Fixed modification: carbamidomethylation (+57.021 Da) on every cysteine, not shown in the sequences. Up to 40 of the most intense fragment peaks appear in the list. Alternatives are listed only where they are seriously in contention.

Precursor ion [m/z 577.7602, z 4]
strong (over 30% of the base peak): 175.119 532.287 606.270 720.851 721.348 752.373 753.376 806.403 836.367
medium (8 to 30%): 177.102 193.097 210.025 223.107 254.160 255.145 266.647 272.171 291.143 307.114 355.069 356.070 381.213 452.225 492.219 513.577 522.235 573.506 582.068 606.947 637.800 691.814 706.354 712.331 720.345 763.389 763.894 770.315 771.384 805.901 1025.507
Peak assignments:
mz,ion
175.119,y1 +R
452.225,y3 +YN
691.814,y10^2+
513.577,y11^3+ +R
606.270,y13^3+ +YD
492.219,b4
770.315,b6 +YD
522.235,b12^3+
573.506,p-NH3^4+
Proposed peptides: {"YRGDYDRFYGRDYEYNR": "probable"}
Modified residues: none; Calculated mass: 2307.0093 Da; Share of listed intensity explained: 18%; Backbone bonds with an ion: 6 of 16; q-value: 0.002; Protein: Heterogeneous nuclear ribonucleoprotein U-like protein 2 (HNRNPUL2, Q1KMD3); Species: Homo sapiens; Measured neutral mass: 2307.012 Da; Stretches of unproven order: Y1-D4, Y5-D6, F8-D12, Y13-E14, Y15-N16

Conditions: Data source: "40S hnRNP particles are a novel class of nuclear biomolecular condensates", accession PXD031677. In terms of species, the sample is from Homo sapiens. Protein cleavage by trypsin.